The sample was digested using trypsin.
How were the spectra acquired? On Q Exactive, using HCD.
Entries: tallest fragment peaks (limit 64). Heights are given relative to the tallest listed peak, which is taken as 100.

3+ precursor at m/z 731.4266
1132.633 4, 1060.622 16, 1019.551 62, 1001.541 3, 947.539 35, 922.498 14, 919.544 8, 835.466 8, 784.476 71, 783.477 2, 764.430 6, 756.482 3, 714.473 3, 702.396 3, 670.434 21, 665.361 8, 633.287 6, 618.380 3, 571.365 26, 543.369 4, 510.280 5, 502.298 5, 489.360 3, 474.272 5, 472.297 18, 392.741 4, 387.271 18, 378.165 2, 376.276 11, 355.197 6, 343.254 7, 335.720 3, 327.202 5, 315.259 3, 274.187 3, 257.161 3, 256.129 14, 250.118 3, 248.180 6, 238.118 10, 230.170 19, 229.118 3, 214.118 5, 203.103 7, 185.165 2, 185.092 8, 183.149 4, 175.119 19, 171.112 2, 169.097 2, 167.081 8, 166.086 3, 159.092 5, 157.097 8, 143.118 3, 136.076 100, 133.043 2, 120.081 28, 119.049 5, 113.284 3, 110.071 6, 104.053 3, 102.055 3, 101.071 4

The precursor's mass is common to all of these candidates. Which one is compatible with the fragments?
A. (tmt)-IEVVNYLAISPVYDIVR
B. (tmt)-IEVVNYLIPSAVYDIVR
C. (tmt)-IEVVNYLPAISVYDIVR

Select B ((tmt)-IEVVNYLIPSAVYDIVR).

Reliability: fairly high, 90%
What each peak is:
  102.055 immonium E
  136.076 immonium Y
  143.118 int(AV-CO)
  157.097 int(PS-CO)
  167.081 int(PS-H2O)
  171.112 int(AV)
  175.119 y_1
  185.092 int(PS)
  214.118 int(VN)
  229.118 int(EV)
  230.170 intact tag
  238.118 int(PSA-H2O)
  256.129 int(PSA)
  257.161 y_2-NH3
  274.187 y_2
  315.259 a_1
  343.254 b_1
  355.197 int(PSAV)
  378.165 int(VYD)
  387.271 y_3
  472.297 b_2
  502.298 y_4
  510.280 y_9 2+
  543.369 a_3
  571.365 b_3
  633.287 int(PSAVYD)
  665.361 y_5
  670.434 b_4
  756.482 a_5
  764.430 y_6
  784.476 b_5
  835.466 y_7
  919.544 a_6
  922.498 y_8
  947.539 b_6
  1001.541 y_9-H2O
  1019.551 y_9
  1060.622 b_7
  1132.633 y_10